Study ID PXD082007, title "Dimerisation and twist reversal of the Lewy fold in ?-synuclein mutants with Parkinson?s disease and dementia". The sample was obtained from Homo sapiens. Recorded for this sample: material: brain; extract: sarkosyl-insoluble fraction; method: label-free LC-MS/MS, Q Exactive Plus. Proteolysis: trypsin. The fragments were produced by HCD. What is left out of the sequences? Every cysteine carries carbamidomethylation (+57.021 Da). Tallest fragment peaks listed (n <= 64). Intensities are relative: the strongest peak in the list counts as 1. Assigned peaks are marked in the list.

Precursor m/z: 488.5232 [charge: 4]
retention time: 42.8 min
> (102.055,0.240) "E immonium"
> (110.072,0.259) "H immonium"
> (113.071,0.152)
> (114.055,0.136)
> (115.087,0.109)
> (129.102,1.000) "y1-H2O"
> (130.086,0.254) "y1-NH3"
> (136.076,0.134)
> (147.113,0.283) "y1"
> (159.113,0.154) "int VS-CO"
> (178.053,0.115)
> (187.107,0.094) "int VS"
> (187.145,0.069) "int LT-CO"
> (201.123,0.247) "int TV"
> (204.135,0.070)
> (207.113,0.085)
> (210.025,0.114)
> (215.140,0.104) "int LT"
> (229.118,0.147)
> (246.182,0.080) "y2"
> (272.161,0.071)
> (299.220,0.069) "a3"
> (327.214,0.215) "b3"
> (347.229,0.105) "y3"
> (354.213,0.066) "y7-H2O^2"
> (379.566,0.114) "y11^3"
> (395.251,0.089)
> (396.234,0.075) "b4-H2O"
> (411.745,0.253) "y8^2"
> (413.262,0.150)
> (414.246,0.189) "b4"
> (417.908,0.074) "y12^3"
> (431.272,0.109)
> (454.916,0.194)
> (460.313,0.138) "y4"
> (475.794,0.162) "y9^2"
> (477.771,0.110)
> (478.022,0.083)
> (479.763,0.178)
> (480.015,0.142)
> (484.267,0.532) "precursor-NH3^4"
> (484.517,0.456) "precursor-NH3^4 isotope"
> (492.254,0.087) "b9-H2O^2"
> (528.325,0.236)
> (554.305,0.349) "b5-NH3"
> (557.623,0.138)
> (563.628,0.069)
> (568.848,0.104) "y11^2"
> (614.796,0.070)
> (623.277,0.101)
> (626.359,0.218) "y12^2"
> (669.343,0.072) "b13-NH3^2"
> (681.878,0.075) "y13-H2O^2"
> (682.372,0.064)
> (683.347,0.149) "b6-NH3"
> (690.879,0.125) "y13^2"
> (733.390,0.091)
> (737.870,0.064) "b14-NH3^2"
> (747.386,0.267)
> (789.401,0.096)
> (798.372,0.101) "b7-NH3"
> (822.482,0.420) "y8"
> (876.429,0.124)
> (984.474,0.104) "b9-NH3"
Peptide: RAVSR(+0.98)EDSVKPGAHLTVK - 90%
Modified residues: citrullination on R5
Calculated monoisotopic mass: 1950.0647 Da
Bond coverage: 11 of 17
Species: Homo sapiens
Precursor neutral mass: 1950.064 Da